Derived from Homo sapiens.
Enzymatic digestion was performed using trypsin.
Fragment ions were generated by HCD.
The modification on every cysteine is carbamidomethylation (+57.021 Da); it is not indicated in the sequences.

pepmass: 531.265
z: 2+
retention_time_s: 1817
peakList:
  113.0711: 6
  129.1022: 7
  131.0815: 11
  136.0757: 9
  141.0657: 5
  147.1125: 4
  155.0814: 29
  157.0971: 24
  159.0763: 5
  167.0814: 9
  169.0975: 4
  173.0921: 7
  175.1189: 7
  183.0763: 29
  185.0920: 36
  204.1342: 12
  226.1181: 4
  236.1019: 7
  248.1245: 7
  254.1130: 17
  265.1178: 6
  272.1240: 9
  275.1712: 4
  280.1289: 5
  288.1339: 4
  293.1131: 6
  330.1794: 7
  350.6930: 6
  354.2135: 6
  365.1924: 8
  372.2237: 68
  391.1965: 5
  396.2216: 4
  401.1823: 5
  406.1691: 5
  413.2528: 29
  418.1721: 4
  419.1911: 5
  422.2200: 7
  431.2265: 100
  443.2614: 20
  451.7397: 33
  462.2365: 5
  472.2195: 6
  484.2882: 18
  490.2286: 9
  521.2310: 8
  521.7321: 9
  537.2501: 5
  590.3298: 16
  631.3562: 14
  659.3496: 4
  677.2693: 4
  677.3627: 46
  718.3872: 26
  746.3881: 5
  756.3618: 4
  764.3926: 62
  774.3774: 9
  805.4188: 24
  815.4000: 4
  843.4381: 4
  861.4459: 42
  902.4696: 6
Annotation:
y_1 +K	147.1125
y_2 +G	204.1342
y_3 +A	275.1712
y_4 +P	372.2237
y_5 +A	443.2614
y_6 +F	590.3298
y_7 +S	677.3627
y_8 +S	764.3926
y_9 +P	861.4459
y_9++	431.2265
y_1-H2O	129.1022
y_4-H2O	354.2135
y_7-H2O	659.3496
y_7-H2O++	330.1794
y_8-H2O	746.3881
y_9-H2O	843.4381
y_9-H2O++	422.2200
b_2-H2O	183.0763
b_3-H2O	280.1289
a_2	173.0921
PS-CO internal	157.0971
PS-H2O internal	167.0814
AP internal	169.0975
PS internal	185.0920
PAG internal	226.1181
PSS-H2O internal	254.1130
PSS internal	272.1240
PSSF internal	419.1911
PSSFA internal	490.2286
Proposed sequence: [Acetyl]-SAPSSFAPAGK
Reliability: 0.99
Also possible: nothing close
Theoretical neutral mass: 1060.5189 Da; Intensity explained: 63%; Bond coverage: 9 of 10; Taxon: Homo sapiens; Observed mass: 1060.515 Da